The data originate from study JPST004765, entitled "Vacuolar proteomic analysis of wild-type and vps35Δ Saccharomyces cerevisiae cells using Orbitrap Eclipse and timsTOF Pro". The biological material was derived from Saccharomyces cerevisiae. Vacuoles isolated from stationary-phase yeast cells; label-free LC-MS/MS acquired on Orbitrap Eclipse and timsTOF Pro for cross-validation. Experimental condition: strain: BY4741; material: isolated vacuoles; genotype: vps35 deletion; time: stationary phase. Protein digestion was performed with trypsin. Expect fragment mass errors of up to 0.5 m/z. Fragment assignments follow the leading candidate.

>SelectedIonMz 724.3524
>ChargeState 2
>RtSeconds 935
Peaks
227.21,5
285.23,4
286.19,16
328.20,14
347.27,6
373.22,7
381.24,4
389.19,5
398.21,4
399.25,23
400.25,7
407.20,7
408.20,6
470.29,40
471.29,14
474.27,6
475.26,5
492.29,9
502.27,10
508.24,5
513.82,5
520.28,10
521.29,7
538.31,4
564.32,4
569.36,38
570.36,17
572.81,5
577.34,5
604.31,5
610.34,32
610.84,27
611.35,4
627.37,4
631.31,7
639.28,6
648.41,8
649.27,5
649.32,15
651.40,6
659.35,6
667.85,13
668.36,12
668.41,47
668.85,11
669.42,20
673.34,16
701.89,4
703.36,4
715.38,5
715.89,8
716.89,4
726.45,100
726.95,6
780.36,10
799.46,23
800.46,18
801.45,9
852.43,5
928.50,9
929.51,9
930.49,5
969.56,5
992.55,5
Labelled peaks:
668.41 → y6
470.29 → y4
569.36 → y5
610.34 → y11²⁺
399.25 → y3
799.46 → y7
570.36 → y5 isotope
286.19 → b3
649.32 → b6
471.29 → y4 isotope
667.85 → y12²⁺
502.27 → b5-H2O
520.28 → b5
780.36 → b7
492.29 → a5
928.50 → y8
631.31 → b6-H2O
373.22 → b4
651.40 → y6-NH3
715.38 → parent-H2O²⁺
381.24 → y3-H2O
538.31 → y9²⁺
Plausible peptides:
  LDGSFEMVVAHSR - near certain
Molecular formula: C62H98N18O20S
Error: -1.6 ppm
Backbone bonds with an ion: 10 of 12
Organism: Saccharomyces cerevisiae
Observed mass: 1446.690 Da